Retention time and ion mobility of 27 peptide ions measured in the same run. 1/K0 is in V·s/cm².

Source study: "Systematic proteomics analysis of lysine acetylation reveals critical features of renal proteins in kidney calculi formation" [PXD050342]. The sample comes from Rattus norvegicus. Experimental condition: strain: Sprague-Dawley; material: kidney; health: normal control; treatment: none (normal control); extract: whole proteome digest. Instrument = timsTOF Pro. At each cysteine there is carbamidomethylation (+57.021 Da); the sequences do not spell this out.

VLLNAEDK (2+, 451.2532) RT 17.6 min; 1/K0 = 0.829
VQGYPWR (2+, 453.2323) RT 28.5 min; 1/K0 = 0.816
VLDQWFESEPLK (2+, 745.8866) RT 67.9 min; 1/K0 = 1.084
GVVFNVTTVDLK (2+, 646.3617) RT 63.6 min; 1/K0 = 0.975
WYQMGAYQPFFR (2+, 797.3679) RT 74.2 min; 1/K0 = 1.055
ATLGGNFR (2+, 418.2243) RT 19.1 min; 1/K0 = 0.813
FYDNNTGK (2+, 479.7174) RT 8.7 min; 1/K0 = 0.838
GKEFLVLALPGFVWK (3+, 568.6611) RT 80.9 min; 1/K0 = 0.845
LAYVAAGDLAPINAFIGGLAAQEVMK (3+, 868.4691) RT 84.8 min; 1/K0 = 1.152
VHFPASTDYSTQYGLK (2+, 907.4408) RT 42.6 min; 1/K0 = 1.134
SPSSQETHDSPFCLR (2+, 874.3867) RT 29.6 min; 1/K0 = 1.135
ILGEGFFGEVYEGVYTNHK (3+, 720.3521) RT 76.1 min; 1/K0 = 0.981
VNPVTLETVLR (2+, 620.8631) RT 62.4 min; 1/K0 = 0.940
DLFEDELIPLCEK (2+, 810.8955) RT 79.3 min; 1/K0 = 1.085
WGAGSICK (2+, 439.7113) RT 20.2 min; 1/K0 = 0.784
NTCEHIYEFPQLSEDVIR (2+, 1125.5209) RT 65.0 min; 1/K0 = 1.280
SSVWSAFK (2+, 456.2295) RT 44.8 min; 1/K0 = 0.796
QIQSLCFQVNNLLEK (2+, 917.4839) RT 73.8 min; 1/K0 = 1.156
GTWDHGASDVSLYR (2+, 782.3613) RT 35.0 min; 1/K0 = 1.061
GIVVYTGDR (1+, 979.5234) RT 26.4 min; 1/K0 = 1.256
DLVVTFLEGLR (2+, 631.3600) RT 82.9 min; 1/K0 = 0.941
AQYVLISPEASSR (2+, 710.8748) RT 42.4 min; 1/K0 = 1.007
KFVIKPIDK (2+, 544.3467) RT 20.2 min; 1/K0 = 0.915
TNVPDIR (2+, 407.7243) RT 18.9 min; 1/K0 = 0.794
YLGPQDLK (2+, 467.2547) RT 29.7 min; 1/K0 = 0.840
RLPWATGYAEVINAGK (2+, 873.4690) RT 59.1 min; 1/K0 = 1.130
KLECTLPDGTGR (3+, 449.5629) RT 17.7 min; 1/K0 = 0.823